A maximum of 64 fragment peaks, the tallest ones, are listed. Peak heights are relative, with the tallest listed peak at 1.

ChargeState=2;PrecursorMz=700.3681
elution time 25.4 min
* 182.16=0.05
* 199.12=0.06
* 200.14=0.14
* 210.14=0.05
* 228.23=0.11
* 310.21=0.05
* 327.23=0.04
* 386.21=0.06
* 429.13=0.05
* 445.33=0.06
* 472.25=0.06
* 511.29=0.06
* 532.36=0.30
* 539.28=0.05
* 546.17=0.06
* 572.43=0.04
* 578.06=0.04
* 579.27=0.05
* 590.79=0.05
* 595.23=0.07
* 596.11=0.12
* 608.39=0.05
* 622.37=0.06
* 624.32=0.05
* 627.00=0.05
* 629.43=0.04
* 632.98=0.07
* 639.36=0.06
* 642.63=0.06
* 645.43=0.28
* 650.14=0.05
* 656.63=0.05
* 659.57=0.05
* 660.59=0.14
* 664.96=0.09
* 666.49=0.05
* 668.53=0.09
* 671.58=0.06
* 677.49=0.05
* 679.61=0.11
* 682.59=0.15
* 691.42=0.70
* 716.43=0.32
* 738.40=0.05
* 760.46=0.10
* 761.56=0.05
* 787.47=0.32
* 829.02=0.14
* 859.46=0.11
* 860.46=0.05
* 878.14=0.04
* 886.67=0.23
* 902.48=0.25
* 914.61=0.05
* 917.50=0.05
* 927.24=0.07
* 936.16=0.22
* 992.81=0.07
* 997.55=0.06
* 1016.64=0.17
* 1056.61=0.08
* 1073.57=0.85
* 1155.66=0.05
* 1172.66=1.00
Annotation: y5 = 445.33, y6 = 532.36, y7 = 645.43, y8 = 716.43, y9 = 787.47, y10 = 902.48, y11 = 1016.64, y12 = 1073.57, y13 = 1172.66, b2 = 228.23, b3 = 327.23, y12-NH3 = 1056.61, y13-NH3 = 1155.66, b2-H2O = 210.14, b3-NH3 = 310.21, b7-H2O = 666.49, b8-NH3 = 738.40, a2 = 200.14, parent-H2O^2+ = 691.42
Ranked matches:
* QVVGNDAAISAGAAR [99%]
Mods: none
Elemental formula: C57H98N20O21
Calculated mass: 1398.7215 Da
Precursor mass error: +0.1 ppm
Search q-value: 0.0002
Stretches of unproven order: Q1-V2, A11-R15

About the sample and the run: Recorded for this sample: run type: fraction series; organism: Candidatus Nanohaloarchaeum antarcticus with Halorubrum lacusprofundi (enrichment co-culture); material: cells (whole cell protein extract); extract: SDS-PAGE gel slice, in-gel trypsin digest; fraction: gel slice 95-175 kDa. For digestion, trypsin was used. The experiment used Orbitrap Fusion Lumos as its mass spectrometer. Fragment masses are of low resolution, good to about 0.5 m/z.